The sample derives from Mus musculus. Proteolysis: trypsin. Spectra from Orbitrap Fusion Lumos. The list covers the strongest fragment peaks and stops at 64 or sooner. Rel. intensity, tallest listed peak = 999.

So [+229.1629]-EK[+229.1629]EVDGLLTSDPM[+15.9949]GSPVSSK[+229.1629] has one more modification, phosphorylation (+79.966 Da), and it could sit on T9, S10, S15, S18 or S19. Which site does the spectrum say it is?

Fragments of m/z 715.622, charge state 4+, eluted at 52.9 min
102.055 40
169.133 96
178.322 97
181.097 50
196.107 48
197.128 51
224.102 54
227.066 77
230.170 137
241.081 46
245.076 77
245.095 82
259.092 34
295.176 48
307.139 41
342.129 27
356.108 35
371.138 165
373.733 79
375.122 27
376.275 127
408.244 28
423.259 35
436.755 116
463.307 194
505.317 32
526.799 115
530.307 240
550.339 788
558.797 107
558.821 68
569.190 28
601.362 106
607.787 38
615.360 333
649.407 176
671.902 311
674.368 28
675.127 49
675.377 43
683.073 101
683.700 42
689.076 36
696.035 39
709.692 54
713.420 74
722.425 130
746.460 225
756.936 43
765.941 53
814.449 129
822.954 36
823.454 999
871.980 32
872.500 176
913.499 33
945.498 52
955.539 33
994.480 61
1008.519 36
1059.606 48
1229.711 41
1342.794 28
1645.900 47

Modified at S15: [+229.1629]-EK[+229.1629]EVDGLLTSDPM[+15.9949]GS[+79.9663]PVSSK[+229.1629]. There is a fit between y3 at 550.339, y4 at 649.407 and y5 at 746.460 and S15, and none between y3 at 550.339, y4 at 649.407 and y5 at 746.460 and S18. y2 at 463.307, y3 at 550.339 and y5 at 746.460 will fit S15 but will not fit S19. With the modification on S15 there is a fit to b10^2+ at 765.941, b11^2+ at 823.454 and b13^2+ at 945.498; with it on S10 there is not.

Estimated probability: 0.99
Explained peaks: {"823.45": "b11^2+", "550.34": "y3", "615.36": "b7^2+", "671.90": "b8^2+", "530.31": "b5^2+", "746.46": "y5", "463.31": "y2", "872.50": "y7-H3PO4", "649.41": "y4", "230.17": "whole tag", "722.43": "b9^2+", "814.45": "b11-H2O^2+", "376.28": "y1", "436.76": "y7-H3PO4^2+", "558.80": "y9-H3PO4^2+", "169.13": "int PV-CO", "245.10": "int PM[+15.9949]", "373.73": "y5^2+", "713.42": "b9-H2O^2+", "558.82": "b6^2+", "765.94": "b10^2+", "945.50": "b13^2+", "197.13": "int PV", "1059.61": "b5", "1645.90": "b11", "756.94": "b10-H2O^2+", "1229.71": "b7", "102.06": "immonium E", "607.79": "y9^2+", "1008.52": "b15-H3PO4^2+", "423.26": "b3^2+", "871.98": "b12^2+", "408.24": "y6-H3PO4^2+", "1342.79": "b8"}